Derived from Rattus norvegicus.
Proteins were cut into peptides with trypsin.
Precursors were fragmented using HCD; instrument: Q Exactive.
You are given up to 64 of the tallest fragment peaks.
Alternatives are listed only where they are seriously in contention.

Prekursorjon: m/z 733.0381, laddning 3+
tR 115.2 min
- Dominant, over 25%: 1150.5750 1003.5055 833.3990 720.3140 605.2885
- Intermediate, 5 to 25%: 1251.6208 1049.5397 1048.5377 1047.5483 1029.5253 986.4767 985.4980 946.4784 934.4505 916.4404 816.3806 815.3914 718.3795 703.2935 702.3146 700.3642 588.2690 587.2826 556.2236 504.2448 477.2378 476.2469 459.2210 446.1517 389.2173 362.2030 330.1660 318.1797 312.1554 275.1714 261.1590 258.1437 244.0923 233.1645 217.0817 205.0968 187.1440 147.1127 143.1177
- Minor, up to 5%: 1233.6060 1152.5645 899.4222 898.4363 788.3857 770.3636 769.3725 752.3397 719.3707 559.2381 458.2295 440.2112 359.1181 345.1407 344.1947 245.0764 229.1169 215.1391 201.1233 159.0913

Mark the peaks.
147.11  y1 +K
275.17  y2 +Q
362.20  y3 +S
476.25  y4 +N
720.31  y6 +DE
946.48  y8 +IL
1003.51  y9 +G
1150.58  y10 +F
261.16  b2 +FL
389.22  b3 +Q
504.24  b4 +D
605.29  b5 +T
718.38  b6 +L
833.40  b7 +D
934.45  b8 +T
1251.62  b11 +LFG
258.14  y2-NH3
344.19  y3-H2O
458.23  y4-H2O
459.22  y4-NH3
703.29  y6-NH3
985.50  y9-H2O
986.48  y9-NH3
587.28  b5-H2O
588.27  b5-NH3
700.36  b6-H2O
815.39  b7-H2O
816.38  b7-NH3
916.44  b8-H2O
1029.53  b9-H2O
1233.61  b11-H2O
233.16  a2
187.14  int(TL-CO)
201.12  int(LD-CO)
205.10  int(FG)
215.14  int(TL)
217.08  int(DT)
229.12  int(LD)
244.09  int(QD)
245.08  int(DE)
312.16  int(DTL-H2O)
318.18  int(LFG)
330.17  int(DTL)
345.14  int(QDT)
359.12  int(DEN)
446.15  int(DENS)

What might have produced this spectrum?
FLQDTLDTLFGILDENSQK (near certain)